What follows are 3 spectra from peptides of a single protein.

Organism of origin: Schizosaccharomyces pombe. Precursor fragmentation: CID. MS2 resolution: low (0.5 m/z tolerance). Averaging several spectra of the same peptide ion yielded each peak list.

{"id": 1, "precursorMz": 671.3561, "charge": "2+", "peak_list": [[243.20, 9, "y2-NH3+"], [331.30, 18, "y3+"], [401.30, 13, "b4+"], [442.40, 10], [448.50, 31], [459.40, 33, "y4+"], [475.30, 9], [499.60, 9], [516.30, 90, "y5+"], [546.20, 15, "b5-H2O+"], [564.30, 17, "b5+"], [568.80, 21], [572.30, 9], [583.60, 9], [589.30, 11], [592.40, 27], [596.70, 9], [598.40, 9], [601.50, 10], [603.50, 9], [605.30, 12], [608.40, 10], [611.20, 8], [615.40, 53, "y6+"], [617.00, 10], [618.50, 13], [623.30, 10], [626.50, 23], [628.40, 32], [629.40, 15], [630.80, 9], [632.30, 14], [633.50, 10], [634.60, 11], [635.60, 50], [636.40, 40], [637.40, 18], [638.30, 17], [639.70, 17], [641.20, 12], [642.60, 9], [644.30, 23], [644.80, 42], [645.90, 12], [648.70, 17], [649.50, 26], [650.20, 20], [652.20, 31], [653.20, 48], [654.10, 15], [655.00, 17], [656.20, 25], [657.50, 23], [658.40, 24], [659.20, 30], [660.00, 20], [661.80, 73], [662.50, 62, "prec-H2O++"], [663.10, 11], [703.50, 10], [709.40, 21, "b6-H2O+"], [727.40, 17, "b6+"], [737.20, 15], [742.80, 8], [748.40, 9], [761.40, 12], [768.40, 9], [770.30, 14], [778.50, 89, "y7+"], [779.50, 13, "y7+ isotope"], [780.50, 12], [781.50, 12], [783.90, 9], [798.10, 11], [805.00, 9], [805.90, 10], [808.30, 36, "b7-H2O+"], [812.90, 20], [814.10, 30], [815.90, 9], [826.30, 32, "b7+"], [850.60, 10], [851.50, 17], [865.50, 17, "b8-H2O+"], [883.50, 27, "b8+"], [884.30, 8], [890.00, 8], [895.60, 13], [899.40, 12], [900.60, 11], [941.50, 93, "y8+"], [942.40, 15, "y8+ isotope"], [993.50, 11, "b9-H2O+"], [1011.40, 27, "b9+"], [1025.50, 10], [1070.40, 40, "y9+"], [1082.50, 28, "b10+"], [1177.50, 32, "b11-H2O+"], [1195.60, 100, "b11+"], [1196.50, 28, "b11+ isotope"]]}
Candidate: ASIEYYVGQALK
Conf.: high, 99%

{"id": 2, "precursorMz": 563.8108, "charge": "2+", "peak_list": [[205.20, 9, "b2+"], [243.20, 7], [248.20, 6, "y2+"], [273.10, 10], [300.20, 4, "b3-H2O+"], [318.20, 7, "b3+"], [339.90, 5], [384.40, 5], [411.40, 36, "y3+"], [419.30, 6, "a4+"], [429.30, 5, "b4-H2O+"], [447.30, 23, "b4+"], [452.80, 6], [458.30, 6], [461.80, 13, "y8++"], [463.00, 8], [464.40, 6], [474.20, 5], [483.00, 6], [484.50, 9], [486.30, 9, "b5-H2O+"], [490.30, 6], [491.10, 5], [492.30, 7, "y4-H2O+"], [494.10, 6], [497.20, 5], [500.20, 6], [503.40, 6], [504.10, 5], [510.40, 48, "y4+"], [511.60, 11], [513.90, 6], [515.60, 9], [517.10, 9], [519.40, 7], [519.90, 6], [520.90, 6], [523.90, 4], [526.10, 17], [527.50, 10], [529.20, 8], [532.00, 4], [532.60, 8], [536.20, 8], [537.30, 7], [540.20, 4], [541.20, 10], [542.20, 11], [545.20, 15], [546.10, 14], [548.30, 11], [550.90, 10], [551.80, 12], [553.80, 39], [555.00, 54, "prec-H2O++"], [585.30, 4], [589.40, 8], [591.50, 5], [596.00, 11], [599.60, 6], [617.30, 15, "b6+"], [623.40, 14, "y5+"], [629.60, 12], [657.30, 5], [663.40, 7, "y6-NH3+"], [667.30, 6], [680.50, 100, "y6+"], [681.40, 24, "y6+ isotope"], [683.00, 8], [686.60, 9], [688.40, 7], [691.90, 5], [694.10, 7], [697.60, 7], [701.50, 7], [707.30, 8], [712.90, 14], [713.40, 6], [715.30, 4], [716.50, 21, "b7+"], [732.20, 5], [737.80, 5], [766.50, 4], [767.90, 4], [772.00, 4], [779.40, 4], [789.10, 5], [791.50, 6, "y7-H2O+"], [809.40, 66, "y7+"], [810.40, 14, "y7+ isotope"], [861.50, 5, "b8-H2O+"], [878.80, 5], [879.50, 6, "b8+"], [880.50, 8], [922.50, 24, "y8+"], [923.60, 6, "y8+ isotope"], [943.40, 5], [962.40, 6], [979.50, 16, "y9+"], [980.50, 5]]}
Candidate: FGLEGIVYTK
Conf.: high, 99%

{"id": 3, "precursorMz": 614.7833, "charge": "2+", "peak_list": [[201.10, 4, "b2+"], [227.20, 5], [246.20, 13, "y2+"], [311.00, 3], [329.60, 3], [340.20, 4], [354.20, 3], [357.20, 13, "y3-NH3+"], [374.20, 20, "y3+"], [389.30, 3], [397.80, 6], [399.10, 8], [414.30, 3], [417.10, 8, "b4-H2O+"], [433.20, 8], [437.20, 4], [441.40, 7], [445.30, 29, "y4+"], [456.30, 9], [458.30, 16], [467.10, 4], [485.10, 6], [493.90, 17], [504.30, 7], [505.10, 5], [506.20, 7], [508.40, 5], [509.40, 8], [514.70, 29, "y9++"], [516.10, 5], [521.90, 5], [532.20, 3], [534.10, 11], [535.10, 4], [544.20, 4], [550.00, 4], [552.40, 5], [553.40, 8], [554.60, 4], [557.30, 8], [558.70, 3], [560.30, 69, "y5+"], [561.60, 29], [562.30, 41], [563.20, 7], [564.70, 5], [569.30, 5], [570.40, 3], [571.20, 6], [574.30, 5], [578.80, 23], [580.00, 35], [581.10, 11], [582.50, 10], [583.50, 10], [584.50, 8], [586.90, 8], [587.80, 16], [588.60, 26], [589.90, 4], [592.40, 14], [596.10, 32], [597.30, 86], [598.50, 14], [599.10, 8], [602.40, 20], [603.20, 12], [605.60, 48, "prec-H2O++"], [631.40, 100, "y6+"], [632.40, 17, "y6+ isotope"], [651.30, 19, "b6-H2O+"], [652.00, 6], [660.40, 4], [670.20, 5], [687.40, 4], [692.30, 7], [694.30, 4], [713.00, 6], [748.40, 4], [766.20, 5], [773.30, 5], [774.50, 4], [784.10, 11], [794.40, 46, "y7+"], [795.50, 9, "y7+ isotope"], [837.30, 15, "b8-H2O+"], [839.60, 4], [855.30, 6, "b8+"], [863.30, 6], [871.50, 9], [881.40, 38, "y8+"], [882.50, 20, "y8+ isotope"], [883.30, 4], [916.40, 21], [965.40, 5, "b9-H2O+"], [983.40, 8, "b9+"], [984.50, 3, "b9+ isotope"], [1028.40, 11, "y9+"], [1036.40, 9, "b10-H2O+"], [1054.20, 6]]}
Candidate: EAFSYADAQAR
Conf.: high, 99%

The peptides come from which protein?
Exosome complex exonuclease dis3 (dis3, P37202).

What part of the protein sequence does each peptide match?
EAFSYADAQAR (615-625), ASIEYYVGQALK (862-873), FGLEGIVYTK (898-907).

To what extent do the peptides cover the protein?
Covered: 33 of 970 residues = 3%.